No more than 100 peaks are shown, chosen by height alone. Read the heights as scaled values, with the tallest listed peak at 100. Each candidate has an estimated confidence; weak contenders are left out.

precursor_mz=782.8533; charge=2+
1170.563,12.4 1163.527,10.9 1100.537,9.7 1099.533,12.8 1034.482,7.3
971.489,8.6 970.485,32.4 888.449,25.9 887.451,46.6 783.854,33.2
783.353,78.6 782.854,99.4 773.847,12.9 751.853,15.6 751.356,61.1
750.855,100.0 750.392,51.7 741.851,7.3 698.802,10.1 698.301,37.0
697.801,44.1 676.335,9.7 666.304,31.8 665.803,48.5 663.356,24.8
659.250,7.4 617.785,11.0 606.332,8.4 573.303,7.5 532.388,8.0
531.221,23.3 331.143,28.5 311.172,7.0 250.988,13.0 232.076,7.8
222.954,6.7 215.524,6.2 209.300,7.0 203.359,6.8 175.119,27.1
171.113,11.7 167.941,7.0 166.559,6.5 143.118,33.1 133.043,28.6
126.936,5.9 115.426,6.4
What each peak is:
  175.119 y1+
  606.332 y5+
  663.356 y6+
  750.392 y7+
  887.451 y8+
  1034.482 y9+
  1163.527 y10+
  617.785 y11++
  697.801 y12++
  171.113 b2+
  331.143 b3+
  531.221 b5+
  970.485 y9-CH4SO+
  1099.533 y10-CH4SO+
  1170.563 y11-CH4SO+
  665.803 y12-CH4SO++
  143.118 a2+
  750.855 p-CH4SO++
  773.847 p-H2O++
  782.854 p++
  232.076 internal C[+57.0215]A
  133.043 imm. C(cam)
  666.304 y12-CH4SO++ isotope
  698.301 y12++ isotope
  698.802 y12++ 2nd isotope
  751.356 p-CH4SO++ isotope
  751.853 p-CH4SO++ 2nd isotope
  783.353 p++ isotope
  783.854 p++ 2nd isotope
  888.449 y8+ isotope
  971.489 y9-CH4SO+ isotope
  1100.537 y10-CH4SO+ isotope
Match: AVC[+57.0215]AEM[+15.9949]HSGFGNLR
Est. probability: 99%
Calculated mass: 1563.6922 Da
Share of listed intensity explained: 90%
Bond coverage: 9 of 13
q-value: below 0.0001
Species: Cupriavidus necator
Precursor neutral mass: 1563.692 Da
Order taken from the database: A1-V2, F10-L13

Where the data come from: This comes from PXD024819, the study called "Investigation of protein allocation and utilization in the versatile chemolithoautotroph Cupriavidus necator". Species sampled: Cupriavidus necator H16. Recorded for this sample: strain: H16 (DSM 428); genome: GCA_000009285.2; material: whole cells; setting: chemostat steady state; medium: minimal medium, ammonium limitation (fructose carbon source); dilution rate: 0.20 per hour. Protein digestion was performed with trypsin. The instrument was Q Exactive HF, and the fragmentation method was HCD.